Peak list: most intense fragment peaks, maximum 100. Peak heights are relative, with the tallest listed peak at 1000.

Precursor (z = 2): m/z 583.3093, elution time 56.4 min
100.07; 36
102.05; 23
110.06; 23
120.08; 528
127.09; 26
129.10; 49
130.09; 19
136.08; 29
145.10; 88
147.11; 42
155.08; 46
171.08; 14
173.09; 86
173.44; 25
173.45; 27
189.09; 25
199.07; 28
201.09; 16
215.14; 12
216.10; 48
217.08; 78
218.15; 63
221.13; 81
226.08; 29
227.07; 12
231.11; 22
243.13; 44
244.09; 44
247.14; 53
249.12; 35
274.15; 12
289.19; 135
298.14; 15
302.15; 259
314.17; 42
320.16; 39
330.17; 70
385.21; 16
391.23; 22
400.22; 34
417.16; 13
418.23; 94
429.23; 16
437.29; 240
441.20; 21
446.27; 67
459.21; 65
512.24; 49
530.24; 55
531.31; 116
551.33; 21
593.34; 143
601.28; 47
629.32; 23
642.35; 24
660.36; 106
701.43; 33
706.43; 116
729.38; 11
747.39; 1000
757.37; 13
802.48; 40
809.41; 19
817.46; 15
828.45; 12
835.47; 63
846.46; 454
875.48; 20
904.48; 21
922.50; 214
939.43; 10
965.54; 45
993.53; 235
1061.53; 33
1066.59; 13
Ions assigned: 147.11 -> y1; 218.15 -> y2; 289.19 -> y3; 418.23 -> y4; 531.31 -> y5; 660.36 -> y6; 747.39 -> y7; 846.46 -> y8; 993.53 -> y9; 173.09 -> b2; 320.16 -> b3; 129.10 -> y1-H2O; 130.09 -> y1-NH3; 400.22 -> y4-H2O; 642.35 -> y6-H2O; 729.38 -> y7-H2O; 828.45 -> y8-H2O; 155.08 -> b2-H2O; 302.15 -> b3-H2O; 145.10 -> a2; 189.09 -> internal SE-CO; 199.07 -> internal SE-H2O; 201.09 -> internal EA; 215.14 -> internal EL-CO; 217.08 -> internal SE; 221.13 -> internal TF-CO; 231.11 -> internal TF-H2O; 243.13 -> internal EL; 247.14 -> internal FV; 249.12 -> internal TF; 314.17 -> internal LEA; 330.17 -> internal SEL; 385.21 -> internal LEAA; 429.23 -> internal VSEL; 459.21 -> internal SELE; 102.05 -> E immonium; 120.08 -> F immonium
Best hit: ATFVSELEAAK (confidence 99%)
Monoisotopic mass: 1164.6027 Da | Error: +1.2 ppm | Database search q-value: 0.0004 | Residues the ladder does not order: A1-T2
Probably co-isolated: NESELFGRTI/2 at m/z 583.30, with 244.09 -> b2; 446.27 -> y4; 593.34 -> y5; 706.43 -> y6; 835.47 -> y7; 922.50 -> y8

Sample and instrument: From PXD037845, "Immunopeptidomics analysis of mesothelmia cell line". The analysed material came from Homo sapiens. There was no protease digestion in this experiment. Measured on Orbitrap Fusion.